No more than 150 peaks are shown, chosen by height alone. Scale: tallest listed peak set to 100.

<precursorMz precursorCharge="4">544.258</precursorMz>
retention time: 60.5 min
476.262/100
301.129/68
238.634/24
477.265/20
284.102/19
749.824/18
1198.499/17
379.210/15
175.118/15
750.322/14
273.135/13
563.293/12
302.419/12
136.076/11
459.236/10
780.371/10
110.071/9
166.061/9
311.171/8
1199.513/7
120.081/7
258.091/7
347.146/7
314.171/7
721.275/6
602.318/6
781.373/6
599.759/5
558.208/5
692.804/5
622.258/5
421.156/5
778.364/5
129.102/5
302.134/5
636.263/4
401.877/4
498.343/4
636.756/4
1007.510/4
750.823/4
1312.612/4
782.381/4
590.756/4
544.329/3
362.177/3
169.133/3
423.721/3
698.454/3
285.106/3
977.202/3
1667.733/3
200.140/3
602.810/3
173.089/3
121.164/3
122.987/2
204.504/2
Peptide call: YHPC(cam)YPGVHC(cam)INLSPGFR, 99%
Modified residues: carbamidomethylation on C4 and carbamidomethylation on C10; Elemental formula: C98H140N28O25S2; Calculated monoisotopic mass: 2172.9986 Da; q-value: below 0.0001; Organism: Homo sapiens; Precursor neutral mass: 2173.003 Da; Order taken from the database: Y1-H2, P3-C4, P6-C10, G16-F17
Peaks accounted for: 110.071 = H immonium | 120.081 = F immonium | 136.076 = Y immonium | 175.118 = y1 | 238.634 = y4^2+ | 258.091 = PC(cam) internal | 273.135 = a2 | 301.129 = b2 | 302.134 = b2 M+1 | 362.177 = y3-17 | 379.210 = y3 | 421.156 = PC(cam)Y internal | 459.236 = y4-17 | 476.262 = y4 | 477.265 = y4 M+1 | 558.208 = b4 | 563.293 = y5 | 636.263 = b10^2+ | 692.804 = b11^2+ | 721.275 = b5 | 749.824 = b12^2+ | 750.322 = b12^2+ M+1 | 750.823 = b12^2+ M+2

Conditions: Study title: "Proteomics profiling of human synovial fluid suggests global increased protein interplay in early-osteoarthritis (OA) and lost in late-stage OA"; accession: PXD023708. Sample source (organism): Homo sapiens. Conditions of this sample: material: synovial fluid; clinical group: knee osteoarthritis. Proteins were subjected to digestion with trypsin. The measurements used Q Exactive HF-X as the mass spectrometer and HCD for fragmentation.